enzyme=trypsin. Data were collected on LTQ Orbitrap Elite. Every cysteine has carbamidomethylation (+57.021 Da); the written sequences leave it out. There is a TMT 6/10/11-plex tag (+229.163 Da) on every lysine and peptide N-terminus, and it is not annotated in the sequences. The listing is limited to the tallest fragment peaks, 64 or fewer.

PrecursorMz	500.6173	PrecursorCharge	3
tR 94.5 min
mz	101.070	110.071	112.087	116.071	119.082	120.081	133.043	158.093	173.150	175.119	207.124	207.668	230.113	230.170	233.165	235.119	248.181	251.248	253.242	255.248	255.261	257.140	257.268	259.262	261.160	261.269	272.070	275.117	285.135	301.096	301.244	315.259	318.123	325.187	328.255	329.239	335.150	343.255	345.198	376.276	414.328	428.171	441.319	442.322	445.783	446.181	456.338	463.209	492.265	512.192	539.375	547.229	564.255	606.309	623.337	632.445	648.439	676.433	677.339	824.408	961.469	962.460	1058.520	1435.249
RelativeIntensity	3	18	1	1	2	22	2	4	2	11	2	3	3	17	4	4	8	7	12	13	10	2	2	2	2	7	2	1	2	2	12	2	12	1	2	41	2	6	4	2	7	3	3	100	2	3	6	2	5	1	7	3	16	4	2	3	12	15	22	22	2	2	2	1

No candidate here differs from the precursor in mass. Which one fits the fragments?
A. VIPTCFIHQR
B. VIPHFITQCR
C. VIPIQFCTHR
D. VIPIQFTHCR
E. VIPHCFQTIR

Candidate B.

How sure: high, 99%
What each peak is: 101.070 immonium Q, 110.071 immonium H, 112.087 immonium R-NH3, 120.081 immonium F, 133.043 immonium C(cam), 158.093 y1-NH3, 175.119 y1, 207.124 PH-CO internal, 230.113 TQ internal, 230.170 whole tag, 233.165 FI-CO internal, 235.119 PH internal, 257.140 HF-CO internal, 261.160 FI internal, 285.135 HF internal, 301.244 a1, 318.123 y2-NH3, 329.239 b1, 335.150 y2, 414.328 a2, 442.322 b2, 446.181 y3-NH3, 463.209 y3, 539.375 b3, 547.229 y4-NH3, 564.255 y4, 648.439 a4, 676.433 b4, 677.339 y5, 824.408 y6, 961.469 y7, 1058.520 y8